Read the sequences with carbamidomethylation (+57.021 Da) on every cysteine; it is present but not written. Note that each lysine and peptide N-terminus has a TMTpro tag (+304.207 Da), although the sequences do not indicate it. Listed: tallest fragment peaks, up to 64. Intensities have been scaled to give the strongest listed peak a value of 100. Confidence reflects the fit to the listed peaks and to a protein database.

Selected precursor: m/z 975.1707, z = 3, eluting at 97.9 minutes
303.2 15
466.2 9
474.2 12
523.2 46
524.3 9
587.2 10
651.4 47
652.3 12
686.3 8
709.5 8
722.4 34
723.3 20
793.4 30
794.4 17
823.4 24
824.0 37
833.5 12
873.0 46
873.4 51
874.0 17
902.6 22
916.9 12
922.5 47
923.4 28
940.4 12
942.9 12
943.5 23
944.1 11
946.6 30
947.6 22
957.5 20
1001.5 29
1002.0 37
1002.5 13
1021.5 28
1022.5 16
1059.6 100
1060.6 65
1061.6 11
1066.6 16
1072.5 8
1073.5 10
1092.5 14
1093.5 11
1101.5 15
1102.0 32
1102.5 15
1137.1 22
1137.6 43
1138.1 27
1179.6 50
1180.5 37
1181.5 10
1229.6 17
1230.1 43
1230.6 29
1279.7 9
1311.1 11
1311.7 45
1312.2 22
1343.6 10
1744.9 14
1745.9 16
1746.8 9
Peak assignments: 303.2 is y3 | 466.2 is y4 | 523.2 is y5 | 524.3 is y5 13C | 651.4 is y6 | 652.3 is y6 13C | 709.5 is b12++ | 722.4 is y7 | 723.3 is y7 13C | 793.4 is y8 | 794.4 is y8 13C | 823.4 is b14++ | 833.5 is b6 | 873.4 is b15++ | 916.9 is b16++ | 922.5 is y9 | 923.4 is y9 13C | 942.9 is b17-H2O++ | 946.6 is b7 | 947.6 is b7 13C | 1002.0 is b18++ | 1021.5 is y10 | 1022.5 is y10 13C | 1059.6 is b8 | 1060.6 is b8 13C | 1092.5 is y11 | 1093.5 is y11 13C | 1102.0 is b20++ | 1137.6 is b21++ | 1179.6 is y12 | 1180.5 is y12 13C | 1230.1 is b23++ | 1311.7 is b24++ | 1744.9 is b15 | 1745.9 is b15 13C
Sequences that fit:
  AISDAALIGGDEDLVSAVEAAQGYGAR 99%
Modified residues: only the fixed ones; Molecular formula: C119[13C]7H204N32[15N]2O45; Share of listed intensity explained: 67%; Bonds covered: 15 of 26; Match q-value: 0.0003; Species: Streptomyces formicae; Neutral mass: 2922.490 Da

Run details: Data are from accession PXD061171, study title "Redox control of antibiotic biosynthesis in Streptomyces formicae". The sample analysed here came from Streptomyces formicae. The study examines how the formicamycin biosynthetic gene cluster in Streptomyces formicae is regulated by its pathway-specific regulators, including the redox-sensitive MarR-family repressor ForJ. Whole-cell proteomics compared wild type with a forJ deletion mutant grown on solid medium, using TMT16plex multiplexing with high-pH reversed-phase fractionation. Conditions of this sample: material: whole-cell biomass; medium: SFM agar; time: 5 days growth. Peptides were generated by digestion with trypsin. MS2 spectra: CID, acquired on Orbitrap Eclipse. Fragment tolerance: 0.5 m/z.